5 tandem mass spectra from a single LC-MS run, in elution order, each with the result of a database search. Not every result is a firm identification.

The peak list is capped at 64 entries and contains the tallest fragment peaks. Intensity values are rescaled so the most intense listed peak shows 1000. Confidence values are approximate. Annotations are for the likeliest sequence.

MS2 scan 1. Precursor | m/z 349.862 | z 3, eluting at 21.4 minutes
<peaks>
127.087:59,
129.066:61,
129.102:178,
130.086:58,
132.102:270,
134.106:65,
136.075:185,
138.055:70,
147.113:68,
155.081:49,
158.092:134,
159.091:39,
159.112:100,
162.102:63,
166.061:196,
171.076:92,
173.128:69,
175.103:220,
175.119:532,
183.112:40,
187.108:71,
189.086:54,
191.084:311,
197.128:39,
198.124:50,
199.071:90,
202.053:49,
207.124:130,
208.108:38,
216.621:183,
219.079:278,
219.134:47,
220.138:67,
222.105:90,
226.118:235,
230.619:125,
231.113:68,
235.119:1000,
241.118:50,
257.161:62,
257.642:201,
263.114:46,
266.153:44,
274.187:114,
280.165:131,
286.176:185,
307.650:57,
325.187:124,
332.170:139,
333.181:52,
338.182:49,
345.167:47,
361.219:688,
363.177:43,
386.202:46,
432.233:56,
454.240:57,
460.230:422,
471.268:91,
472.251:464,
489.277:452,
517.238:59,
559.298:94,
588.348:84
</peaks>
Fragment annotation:
  175.119 y1 +R
  274.187 y2 +V
  361.219 y3 +S
  489.277 y4 +Q
  588.348 y5 +V
  235.119 b2 +PH
  332.170 b3 +P
  460.230 b4 +Q
  230.619 b4^2
  559.298 b5 +V
  158.092 y1-NH3
  257.161 y2-NH3
  471.268 y4-H2O
  472.251 y4-NH3
  222.105 b4-NH3^2
  207.124 a2
  432.233 a4
  159.112 internal-SV-CO
  187.108 internal-SV
  198.124 internal-PQ-CO
  226.118 internal-PQ
  325.187 internal-PQV
  363.177 internal-HPQ
Putative IDs: {"PHPQVQSVR": "99%"}
Calculated monoisotopic mass: 1046.5621 Da
Bond coverage: 7 of 8
Peptide ends: one end was not made by the enzyme
Order not shown by the fragments: P1-H2

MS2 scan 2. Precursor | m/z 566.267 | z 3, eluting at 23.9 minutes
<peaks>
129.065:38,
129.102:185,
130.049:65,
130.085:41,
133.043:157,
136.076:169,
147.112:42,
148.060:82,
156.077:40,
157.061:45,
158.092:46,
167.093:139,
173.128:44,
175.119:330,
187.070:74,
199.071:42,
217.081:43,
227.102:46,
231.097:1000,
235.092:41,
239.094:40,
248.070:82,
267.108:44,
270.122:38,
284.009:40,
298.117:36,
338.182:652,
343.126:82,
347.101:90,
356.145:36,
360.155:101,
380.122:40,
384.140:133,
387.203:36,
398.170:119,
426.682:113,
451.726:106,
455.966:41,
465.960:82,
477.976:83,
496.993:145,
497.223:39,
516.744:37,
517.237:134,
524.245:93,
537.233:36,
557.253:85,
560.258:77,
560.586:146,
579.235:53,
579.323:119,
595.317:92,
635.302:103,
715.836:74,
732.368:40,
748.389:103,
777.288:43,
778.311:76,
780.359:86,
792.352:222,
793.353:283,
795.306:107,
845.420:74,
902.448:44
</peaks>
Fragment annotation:
  175.119 y1 +R
  579.323 y5
  387.203 y6^2 +H(+57.02)
  902.448 y7 +E
  451.726 y7^2
  715.836 y11^2
  780.359 y12^2 +E
  267.108 b2 +HE
  398.170 b6^2
  158.092 y1-NH3
  778.311 b6-NH3
  579.235 b9-H2O^2
  560.258 precursor-H2O^3
  560.586 precursor-NH3^3
Putative IDs: {"HEERQDEH(+57.02)GFISR": "70%", "something else": "30%"}

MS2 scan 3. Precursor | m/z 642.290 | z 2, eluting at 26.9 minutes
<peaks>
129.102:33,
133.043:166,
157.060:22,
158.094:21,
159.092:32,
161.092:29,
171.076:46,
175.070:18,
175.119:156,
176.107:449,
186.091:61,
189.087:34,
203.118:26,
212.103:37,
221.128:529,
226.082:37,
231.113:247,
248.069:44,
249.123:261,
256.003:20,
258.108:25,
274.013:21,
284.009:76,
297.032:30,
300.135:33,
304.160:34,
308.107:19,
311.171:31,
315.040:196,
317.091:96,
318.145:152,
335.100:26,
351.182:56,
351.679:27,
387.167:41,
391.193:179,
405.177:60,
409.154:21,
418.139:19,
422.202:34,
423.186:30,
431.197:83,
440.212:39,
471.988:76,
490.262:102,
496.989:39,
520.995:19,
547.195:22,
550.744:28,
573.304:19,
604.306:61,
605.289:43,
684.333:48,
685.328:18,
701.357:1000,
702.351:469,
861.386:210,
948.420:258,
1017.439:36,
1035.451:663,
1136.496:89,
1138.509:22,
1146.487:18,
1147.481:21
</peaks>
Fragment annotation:
  175.119 y1 +R
  304.160 y2 +E
  391.193 y3 +S
  490.262 y4 +V
  604.306 y5 +N
  701.357 y6 +P
  351.182 y6^2
  861.386 y7 +C(+57.02)
  431.197 y7^2
  948.420 y8 +S
  1035.451 y9 +S
  1136.496 y10 +T
  249.123 b2 +FT
  423.186 b4 +SS
  158.094 y1-NH3
  684.333 y6-NH3
  1017.439 y9-H2O
  231.113 b2-H2O
  318.145 b3-H2O
  405.177 b4-H2O
  221.128 a2
  157.060 internal-SS-H2O
  161.092 internal-TS-CO
  171.076 internal-TS-H2O
  175.070 internal-SS
  189.087 internal-TS
  212.103 internal-PN
  248.069 internal-SC(+57.02)
  311.171 internal-PNV
  317.091 internal-SSC(+57.02)-H2O
  335.100 internal-SSC(+57.02)
  133.043 imm(C(cam))
Putative IDs: {"FTSSC(+57.02)PNVSER": "99%"}
Calculated monoisotopic mass: 1282.5612 Da
Bond coverage: 10 of 10
Peptide ends: one end was not made by the enzyme
Order not shown by the fragments: none

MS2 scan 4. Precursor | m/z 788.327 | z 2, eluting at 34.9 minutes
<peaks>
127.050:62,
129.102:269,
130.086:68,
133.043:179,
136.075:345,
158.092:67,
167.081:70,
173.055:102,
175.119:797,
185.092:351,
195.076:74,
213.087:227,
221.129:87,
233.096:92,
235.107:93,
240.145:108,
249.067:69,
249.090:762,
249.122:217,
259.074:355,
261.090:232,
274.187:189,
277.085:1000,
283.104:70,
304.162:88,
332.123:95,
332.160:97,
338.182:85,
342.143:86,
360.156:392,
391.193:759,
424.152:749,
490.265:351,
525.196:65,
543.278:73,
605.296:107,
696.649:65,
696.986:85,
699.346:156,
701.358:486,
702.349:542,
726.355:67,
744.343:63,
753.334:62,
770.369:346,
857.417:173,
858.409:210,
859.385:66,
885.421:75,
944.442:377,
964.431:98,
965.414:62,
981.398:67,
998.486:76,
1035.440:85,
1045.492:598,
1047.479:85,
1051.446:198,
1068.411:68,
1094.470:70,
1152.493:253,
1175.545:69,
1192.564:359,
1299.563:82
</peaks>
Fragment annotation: none
Putative IDs: no peptide assigned

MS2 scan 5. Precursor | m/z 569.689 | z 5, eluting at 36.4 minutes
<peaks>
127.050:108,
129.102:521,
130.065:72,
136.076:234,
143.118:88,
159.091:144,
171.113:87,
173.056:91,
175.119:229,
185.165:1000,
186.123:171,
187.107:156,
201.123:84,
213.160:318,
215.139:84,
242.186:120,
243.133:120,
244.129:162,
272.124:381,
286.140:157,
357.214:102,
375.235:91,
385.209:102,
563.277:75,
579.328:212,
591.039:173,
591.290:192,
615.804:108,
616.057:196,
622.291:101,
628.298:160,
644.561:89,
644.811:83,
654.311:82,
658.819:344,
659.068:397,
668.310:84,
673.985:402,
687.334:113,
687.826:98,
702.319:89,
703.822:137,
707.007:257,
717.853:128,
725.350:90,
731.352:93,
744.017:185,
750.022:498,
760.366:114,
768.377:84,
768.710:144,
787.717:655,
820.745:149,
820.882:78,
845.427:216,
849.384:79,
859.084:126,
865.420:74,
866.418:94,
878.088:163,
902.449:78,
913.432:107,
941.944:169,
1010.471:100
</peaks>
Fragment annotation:
  175.119 y1 +R
  375.235 y3 +IS
  579.328 y5 +GF
  845.427 y7 +EH
  687.334 y11^2
  913.432 y14^2 +K(+58.01)HE
  941.944 y15^2 +G
  628.298 y15^3
  1010.471 y16^2 +H
  673.985 y16^3
  707.007 y17^3 +V
  750.022 y18^3 +E
  787.717 y19^3 +I
  820.745 y20^3 +V
  859.084 y21^3 +D
  878.088 y22^3 +G
  213.160 b2 +VL
  385.209 b4 +GD
  185.165 a2
  242.186 a3
  357.214 a4
  143.118 internal-LG-CO
  171.113 internal-LG
  173.056 internal-GD
  201.123 internal-IS
  215.139 internal-IE-CO
  243.133 internal-IE
  244.129 internal-GK(+58.01)
  272.124 internal-GDV
  286.140 internal-LGD
Putative IDs: {"VLGDVIEVHGK(+58.01)HEERQDEHGFISR": "50%", "something else": "50%"}

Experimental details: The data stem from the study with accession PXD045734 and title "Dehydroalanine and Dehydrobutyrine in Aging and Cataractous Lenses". The sample was taken from Homo sapiens. The sample: material: lens fiber cells; extract: urea-insoluble fraction; lens region: inner nucleus. The proteins were cleaved with trypsin. MS2 spectra: HCD, acquired on Q Exactive.